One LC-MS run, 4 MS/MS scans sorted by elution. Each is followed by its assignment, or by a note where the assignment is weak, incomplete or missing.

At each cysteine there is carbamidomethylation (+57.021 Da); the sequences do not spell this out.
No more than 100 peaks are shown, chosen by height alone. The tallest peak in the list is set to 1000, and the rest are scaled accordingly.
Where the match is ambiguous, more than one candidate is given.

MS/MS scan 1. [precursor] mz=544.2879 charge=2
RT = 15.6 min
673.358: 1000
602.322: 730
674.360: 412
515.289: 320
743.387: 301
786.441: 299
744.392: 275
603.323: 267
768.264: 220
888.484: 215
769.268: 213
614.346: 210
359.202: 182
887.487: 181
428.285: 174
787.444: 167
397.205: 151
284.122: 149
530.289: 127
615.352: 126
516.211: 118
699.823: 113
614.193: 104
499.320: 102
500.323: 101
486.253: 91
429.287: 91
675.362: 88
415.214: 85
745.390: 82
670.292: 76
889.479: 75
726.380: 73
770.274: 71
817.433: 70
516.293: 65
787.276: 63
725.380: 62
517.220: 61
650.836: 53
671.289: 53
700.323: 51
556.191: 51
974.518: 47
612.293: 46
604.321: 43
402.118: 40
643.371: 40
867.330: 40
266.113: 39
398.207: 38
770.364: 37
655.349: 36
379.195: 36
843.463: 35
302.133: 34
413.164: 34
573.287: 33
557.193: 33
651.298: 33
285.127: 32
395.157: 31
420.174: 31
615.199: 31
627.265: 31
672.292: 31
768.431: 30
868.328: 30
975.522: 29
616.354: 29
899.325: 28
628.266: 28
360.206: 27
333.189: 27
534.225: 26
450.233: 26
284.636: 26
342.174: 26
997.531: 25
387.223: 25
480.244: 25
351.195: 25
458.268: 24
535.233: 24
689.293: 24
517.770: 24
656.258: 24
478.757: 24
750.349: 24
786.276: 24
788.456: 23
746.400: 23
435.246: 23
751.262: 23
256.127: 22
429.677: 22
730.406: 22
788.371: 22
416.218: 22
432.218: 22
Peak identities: 359.202 -> y3 +PSR, 458.268 -> y4 +V, 515.289 -> y5 +G, 602.322 -> y6 +S, 673.358 -> y7 +A, 786.441 -> y8 +L, 887.487 -> y9 +T, 974.518 -> y10 +S, 302.133 -> b3 +(ac)-AST, 415.214 -> b4 +L, 486.253 -> b5 +A, 573.287 -> b6 +S, 342.174 -> y3-NH3, 655.349 -> y7-H2O, 768.431 -> y8-H2O, 435.246 -> y9-H2O++, 478.757 -> y10-H2O++, 284.122 -> b3-H2O, 397.205 -> b4-H2O, 612.293 -> b7-H2O, 387.223 -> a4, 285.127 -> b3-H2O M+1, 360.206 -> y3 M+1, 398.207 -> b4-H2O M+1, 416.218 -> b4 M+1, 516.293 -> y5 M+1, 603.323 -> y6 M+1, 604.321 -> y6 M+2, 674.360 -> y7 M+1, 675.362 -> y7 M+2, 787.444 -> y8 M+1, 975.522 -> y10 M+1
Possible sequences:
- (ac)-ASTLASGVPSR (strong, 85%)
Formula: C45H78N14O17 | Calculated mass: 1086.5669 Da | Precursor mass error: -5.2 ppm | Measured neutral mass: 1086.561 Da

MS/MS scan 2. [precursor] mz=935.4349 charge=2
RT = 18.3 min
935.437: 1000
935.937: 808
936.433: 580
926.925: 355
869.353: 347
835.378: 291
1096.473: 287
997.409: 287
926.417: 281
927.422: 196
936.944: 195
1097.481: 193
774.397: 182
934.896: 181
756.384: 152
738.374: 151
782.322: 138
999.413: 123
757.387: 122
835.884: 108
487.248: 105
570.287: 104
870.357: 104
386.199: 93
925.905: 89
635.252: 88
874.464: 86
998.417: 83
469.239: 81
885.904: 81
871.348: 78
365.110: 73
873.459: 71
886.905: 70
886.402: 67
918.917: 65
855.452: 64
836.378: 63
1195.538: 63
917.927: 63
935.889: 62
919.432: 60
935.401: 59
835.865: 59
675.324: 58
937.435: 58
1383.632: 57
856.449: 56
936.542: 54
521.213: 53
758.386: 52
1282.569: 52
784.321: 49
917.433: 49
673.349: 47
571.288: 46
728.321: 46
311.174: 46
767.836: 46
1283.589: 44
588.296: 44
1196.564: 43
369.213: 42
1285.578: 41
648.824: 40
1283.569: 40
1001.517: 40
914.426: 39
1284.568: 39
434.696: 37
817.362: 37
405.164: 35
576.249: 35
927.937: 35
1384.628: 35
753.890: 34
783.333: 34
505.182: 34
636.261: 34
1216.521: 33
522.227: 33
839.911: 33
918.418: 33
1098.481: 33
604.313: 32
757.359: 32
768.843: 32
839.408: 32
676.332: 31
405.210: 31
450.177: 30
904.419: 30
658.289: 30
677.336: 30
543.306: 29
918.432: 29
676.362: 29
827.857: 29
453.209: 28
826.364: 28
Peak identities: -
Possible sequences: unassigned
Measured neutral mass: 1868.855 Da

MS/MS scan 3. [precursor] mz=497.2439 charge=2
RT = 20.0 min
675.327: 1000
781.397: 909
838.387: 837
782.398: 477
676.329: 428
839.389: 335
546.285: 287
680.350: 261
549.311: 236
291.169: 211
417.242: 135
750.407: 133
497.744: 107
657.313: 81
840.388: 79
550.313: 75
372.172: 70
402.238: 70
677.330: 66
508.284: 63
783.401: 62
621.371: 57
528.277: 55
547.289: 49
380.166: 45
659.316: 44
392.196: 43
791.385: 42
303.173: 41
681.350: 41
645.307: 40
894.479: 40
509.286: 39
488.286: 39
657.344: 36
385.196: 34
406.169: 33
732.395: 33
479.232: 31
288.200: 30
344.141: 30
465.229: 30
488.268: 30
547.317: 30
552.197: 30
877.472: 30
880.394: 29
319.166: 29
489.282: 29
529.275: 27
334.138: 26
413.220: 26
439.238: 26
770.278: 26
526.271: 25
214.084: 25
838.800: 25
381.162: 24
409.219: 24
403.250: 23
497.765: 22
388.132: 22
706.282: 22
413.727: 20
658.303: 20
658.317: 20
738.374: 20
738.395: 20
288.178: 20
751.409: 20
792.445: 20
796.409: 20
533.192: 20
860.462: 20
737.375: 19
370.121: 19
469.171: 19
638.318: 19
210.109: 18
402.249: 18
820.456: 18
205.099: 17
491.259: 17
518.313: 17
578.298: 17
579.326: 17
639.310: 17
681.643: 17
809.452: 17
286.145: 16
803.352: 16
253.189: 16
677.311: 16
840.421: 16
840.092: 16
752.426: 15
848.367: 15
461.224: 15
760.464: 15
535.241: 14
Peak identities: 288.200 -> y2 +IR, 417.242 -> y3 +E, 546.285 -> y4 +E, 675.327 -> y5 +E, 838.387 -> y6 +Y, 319.166 -> b2 +(ac)-LY, 706.282 -> b5 +EEE, 528.277 -> y4-H2O, 657.313 -> y5-H2O, 658.303 -> y5-NH3, 291.169 -> a2, 370.121 -> internal EEE-H2O, 372.172 -> internal EEI, 388.132 -> internal EEE, 547.289 -> y4 M+1, 658.317 -> y5-H2O M+1, 676.329 -> y5 M+1, 677.330 -> y5 M+2, 839.389 -> y6 M+1, 840.388 -> y6 M+2
Possible sequences:
- (ac)-LYEEEIR (moderate, 75%)
- (ac)-LYEEELR (very weak, 5%)
Mass alone cannot separate the I and L versions.
Measured neutral mass: 992.473 Da

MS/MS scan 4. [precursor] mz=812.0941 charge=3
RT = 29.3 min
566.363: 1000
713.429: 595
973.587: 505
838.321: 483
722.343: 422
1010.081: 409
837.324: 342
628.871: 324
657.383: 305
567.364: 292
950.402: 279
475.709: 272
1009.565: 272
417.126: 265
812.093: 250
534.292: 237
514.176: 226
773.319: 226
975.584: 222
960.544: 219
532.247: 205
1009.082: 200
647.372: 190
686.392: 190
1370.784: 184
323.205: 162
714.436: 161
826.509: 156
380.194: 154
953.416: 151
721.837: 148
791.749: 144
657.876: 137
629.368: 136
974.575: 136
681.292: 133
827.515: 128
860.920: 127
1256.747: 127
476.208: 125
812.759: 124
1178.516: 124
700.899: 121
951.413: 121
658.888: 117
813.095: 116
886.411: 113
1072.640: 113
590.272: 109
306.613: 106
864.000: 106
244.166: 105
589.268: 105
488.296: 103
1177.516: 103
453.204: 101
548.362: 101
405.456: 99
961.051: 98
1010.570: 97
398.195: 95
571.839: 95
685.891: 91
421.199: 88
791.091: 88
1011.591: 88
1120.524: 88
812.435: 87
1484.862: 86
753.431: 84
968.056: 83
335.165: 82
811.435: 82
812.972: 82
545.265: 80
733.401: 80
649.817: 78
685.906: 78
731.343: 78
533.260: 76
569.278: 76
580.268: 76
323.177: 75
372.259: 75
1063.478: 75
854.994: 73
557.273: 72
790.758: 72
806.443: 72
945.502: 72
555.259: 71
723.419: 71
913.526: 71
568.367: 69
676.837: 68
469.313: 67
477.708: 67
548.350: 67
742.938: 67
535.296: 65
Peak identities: -
Possible sequences: unassigned
Measured neutral mass: 2433.260 Da

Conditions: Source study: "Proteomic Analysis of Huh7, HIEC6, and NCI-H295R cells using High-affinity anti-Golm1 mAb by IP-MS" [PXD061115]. Taxon: Homo sapiens. Experimental condition: strain: HIEC-6; treatment: control IgG pull-down; extract: immunoprecipitation. Proteolytic enzyme: trypsin. For these measurements the instrument was Bruker Daltonics timsTOF series.